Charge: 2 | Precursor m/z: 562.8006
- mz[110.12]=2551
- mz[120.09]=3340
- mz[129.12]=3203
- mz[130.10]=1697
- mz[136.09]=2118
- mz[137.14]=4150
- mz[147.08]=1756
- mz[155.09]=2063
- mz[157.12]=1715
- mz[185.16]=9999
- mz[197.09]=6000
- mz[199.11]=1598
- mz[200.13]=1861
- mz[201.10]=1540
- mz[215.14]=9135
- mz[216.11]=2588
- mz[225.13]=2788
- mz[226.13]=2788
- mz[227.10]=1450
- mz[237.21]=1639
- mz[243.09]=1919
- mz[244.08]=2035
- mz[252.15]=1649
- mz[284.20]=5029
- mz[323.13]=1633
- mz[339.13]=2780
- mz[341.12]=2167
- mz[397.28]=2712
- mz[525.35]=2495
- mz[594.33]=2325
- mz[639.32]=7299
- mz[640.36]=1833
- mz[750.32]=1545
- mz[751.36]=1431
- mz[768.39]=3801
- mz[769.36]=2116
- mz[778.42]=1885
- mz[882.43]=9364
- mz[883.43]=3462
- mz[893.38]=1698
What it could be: {"ELNENQLVR(+10.01)": "99%"}
Modifications: a heavy SILAC label on R9; Calculated mass: 1123.5861 Da; Matched intensity: 55%; Protein: Spindle assembly abnormal protein 6 homolog (SASS6, Q6UVJ0); Position in protein: 477-485; Precursor neutral mass: 1123.587 Da; Order not shown by the fragments: E1-L2
What each peak is:
- mz[110.12]=2551 <n/a>
- mz[120.09]=3340 <n/a>
- mz[129.12]=3203 <n/a>
- mz[130.10]=1697 <n/a>
- mz[136.09]=2118 <n/a>
- mz[137.14]=4150 <n/a>
- mz[147.08]=1756 <n/a>
- mz[155.09]=2063 <n/a>
- mz[157.12]=1715 <n/a>
- mz[185.16]=9999 <y1>
- mz[197.09]=6000 <n/a>
- mz[199.11]=1598 <n/a>
- mz[200.13]=1861 <n/a>
- mz[201.10]=1540 <n/a>
- mz[215.14]=9135 <a2>
- mz[216.11]=2588 <n/a>
- mz[225.13]=2788 <b2-H2O>
- mz[226.13]=2788 <b2-NH3>
- mz[227.10]=1450 <n/a>
- mz[237.21]=1639 <n/a>
- mz[243.09]=1919 <b2>
- mz[244.08]=2035 <n/a>
- mz[252.15]=1649 <n/a>
- mz[284.20]=5029 <y2>
- mz[323.13]=1633 <n/a>
- mz[339.13]=2780 <b3-H2O>
- mz[341.12]=2167 <n/a>
- mz[397.28]=2712 <y3>
- mz[525.35]=2495 <y4>
- mz[594.33]=2325 <n/a>
- mz[639.32]=7299 <y5>
- mz[640.36]=1833 <y5 iso1>
- mz[750.32]=1545 <n/a>
- mz[751.36]=1431 <n/a>
- mz[768.39]=3801 <y6>
- mz[769.36]=2116 <y6 iso1>
- mz[778.42]=1885 <n/a>
- mz[882.43]=9364 <y7>
- mz[883.43]=3462 <y7 iso1>
- mz[893.38]=1698 <n/a>

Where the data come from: Origin (species): Homo sapiens. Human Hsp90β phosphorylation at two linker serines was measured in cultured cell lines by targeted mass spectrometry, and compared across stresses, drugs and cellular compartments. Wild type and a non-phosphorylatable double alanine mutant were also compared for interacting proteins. The data come from Orbitrap Fusion. Fragment m/z values are accurate only to about 0.5.